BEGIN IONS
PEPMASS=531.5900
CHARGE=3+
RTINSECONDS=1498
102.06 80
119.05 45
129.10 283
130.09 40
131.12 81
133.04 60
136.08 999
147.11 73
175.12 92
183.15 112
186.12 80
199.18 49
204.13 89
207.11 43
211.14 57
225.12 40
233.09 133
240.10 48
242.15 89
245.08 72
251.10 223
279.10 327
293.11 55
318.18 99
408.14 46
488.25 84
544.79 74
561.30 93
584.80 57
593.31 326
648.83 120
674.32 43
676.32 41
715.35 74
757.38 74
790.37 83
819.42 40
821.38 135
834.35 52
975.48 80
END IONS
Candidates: {"YDEPLGKNDGSVNGK": "high, 99%"}
Modifications: none; Chemical formula: C67H105N19O26; Calculated monoisotopic mass: 1591.7478 Da; Precursor error: +0.2 ppm
Peak identities:
102.06  E immonium
129.10  y1-18
130.09  y1-17
136.08  Y immonium
147.11  y1
183.15  int(PL-28)
186.12  y2-18
204.13  y2
211.14  int(PL)
245.08  int(DE)
251.10  a2
279.10  b2
318.18  y3
408.14  b3
488.25  y10^2+
544.79  y11^2+
561.30  y6
584.80  y12-17^2+
593.31  y12^2+
648.83  y13-18^2+
676.32  y7
715.35  y14^2+
790.37  y8
975.48  y10

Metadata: Sample source (organism): Homo sapiens. Sample details: method: strong cation exchange fractionation; extract: strong cation exchange peptide fraction; fraction: SCX fraction 4. Proteins were proteolysed with trypsin. Fragment ions were generated by HCD.